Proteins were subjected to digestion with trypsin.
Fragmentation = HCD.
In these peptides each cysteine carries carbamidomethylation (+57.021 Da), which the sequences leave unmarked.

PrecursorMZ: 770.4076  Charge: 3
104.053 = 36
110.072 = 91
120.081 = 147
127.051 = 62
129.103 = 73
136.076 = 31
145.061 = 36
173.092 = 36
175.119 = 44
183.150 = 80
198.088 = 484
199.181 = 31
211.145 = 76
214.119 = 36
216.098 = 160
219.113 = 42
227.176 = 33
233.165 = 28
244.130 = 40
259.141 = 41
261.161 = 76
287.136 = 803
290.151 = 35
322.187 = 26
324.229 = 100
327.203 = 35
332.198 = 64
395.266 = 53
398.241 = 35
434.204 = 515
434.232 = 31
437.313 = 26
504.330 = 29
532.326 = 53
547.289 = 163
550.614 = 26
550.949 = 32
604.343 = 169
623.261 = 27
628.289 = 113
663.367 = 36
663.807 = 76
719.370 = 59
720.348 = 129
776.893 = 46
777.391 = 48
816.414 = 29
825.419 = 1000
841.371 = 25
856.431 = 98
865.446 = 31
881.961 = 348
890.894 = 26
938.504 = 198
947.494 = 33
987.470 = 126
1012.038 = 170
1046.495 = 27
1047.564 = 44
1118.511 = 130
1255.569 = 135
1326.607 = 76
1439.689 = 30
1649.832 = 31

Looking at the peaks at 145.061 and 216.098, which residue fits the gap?
Between the peaks lies a gap of 71.037, matching alanine (A), for which the residue mass is 71.037.

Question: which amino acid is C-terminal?
Arginine, symbol R.

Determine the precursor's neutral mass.
With 1.00728 as the proton mass, (m/z − 1.00728) × 3 = 2308.201 Da.

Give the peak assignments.
- y15++, 825.419
- b3+, 287.136
- b4+, 434.204
- b2-H2O+, 198.088
- y16++, 881.961
- y17++, 938.504
- y18++, 1012.038
- y6+, 604.343
- b5+, 547.289
- b2+, 216.098
- imm(F), 120.081
- y11+, 1255.569
- y10+, 1118.511
- y13++, 720.348
- y9+, 987.470
- y11++, 628.289
- internal LLP, 324.229
- y8+, 856.431
- imm(H), 110.072
- internal LP-CO, 183.150
- y12++, 663.807
- y12+, 1326.607
- internal LP, 211.145
- internal FL, 261.161
- internal AFL, 332.198
- y7+, 719.370
- internal PILA, 395.266
- internal PILAH, 532.326
- y14++ isotope, 777.391
- y14++, 776.893
- y1+, 175.119
- y19++, 1047.564
- internal AF, 219.113
- a3+, 259.141
- internal TA, 173.092
- internal PILAHM, 663.367
- b1+, 145.061
- imm(M), 104.053
- internal AAF, 290.151
- internal LL, 227.176
- y15+, 1649.832
- internal LL-CO, 199.181
- y4+, 434.232
- y13+, 1439.689
- y15-H2O++, 816.414
- internal FL-CO, 233.165
- internal LLPI, 437.313
- internal LAH, 322.187

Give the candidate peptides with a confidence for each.
(carb)-TAAFLLPILAHMMHDGITASR (99%)

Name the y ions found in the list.
y1, y4, y6, y7, y8, y9, y10, y11, y12, y13, y14, y15, y16, y17, y18 and y19.

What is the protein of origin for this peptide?
Probable ATP-dependent RNA helicase DDX4 (DDX4, Q9NQI0), residues 339 to 359.